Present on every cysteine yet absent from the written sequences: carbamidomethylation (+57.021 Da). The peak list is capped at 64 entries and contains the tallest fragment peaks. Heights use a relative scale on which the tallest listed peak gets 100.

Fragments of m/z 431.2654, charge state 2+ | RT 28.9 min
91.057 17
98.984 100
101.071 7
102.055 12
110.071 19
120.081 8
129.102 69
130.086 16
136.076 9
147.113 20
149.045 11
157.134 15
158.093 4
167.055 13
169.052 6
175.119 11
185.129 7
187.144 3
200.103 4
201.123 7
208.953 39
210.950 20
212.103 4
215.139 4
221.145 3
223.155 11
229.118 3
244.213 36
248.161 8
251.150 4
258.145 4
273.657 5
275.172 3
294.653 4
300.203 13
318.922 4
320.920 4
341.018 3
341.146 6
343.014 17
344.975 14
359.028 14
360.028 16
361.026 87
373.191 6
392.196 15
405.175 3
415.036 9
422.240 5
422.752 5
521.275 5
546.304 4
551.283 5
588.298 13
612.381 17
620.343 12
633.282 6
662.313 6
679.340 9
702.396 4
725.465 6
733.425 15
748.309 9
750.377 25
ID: KLVCITK, 90%
Molecular formula: C38H72N10O10S
Monoisotopic mass: 860.5154 Da
Precursor mass error: +1.0 ppm
Intensity explained: 17%
Cleavages seen: 5 of 6
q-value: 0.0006
Order taken from the database: C4-I5
Identified fragments:
129.10: y1-H2O
130.09: y1-NH3
147.11: y1
248.16: y2
422.75: precursor-NH3++
521.28: y4
620.34: y5
733.43: y6
Further peaks fit a co-eluting peptide: IAQEFQK [z=2] - b2 185.13, y2 275.17, y3 422.24, y4 551.28, y5 679.34, y6 750.38

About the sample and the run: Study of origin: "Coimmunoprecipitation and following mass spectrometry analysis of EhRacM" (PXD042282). The sample was obtained from Entamoeba histolytica HM-1:IMSS. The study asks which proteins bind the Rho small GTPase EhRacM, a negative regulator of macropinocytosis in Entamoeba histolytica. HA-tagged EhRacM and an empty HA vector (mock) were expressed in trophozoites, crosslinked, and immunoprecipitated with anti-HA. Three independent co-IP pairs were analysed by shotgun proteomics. Sample details: strain: HM-1:IMSS; material: trophozoites; genotype: HA-EhRacM overexpression; treatment: DSP crosslinking; medium: BIS medium; extract: anti-HA co-immunoprecipitation eluate. The digest was prepared with trypsin. Mass spectrometer used: Orbitrap Fusion Lumos.